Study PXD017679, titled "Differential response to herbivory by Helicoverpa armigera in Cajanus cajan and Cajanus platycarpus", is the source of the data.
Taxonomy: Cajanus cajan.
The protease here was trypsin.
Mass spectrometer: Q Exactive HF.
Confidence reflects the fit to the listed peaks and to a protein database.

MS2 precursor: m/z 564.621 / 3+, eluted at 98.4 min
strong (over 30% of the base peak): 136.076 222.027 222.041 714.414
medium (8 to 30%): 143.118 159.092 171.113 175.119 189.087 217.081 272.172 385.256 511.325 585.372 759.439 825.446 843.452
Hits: {"SELDQYLEESLLPR": "99%"}
Modified residues: none
Intensity explained: 44%
Backbone bonds with an ion: 7 of 13
Measured neutral mass: 1690.841 Da
Fragment assignments:
* 136.076 = immonium Y
* 175.119 = y1
* 189.087 = a2
* 217.081 = b2
* 272.172 = y2
* 385.256 = y3
* 585.372 = y5
* 714.414 = y6
* 825.446 = y7-H2O
* 843.452 = y7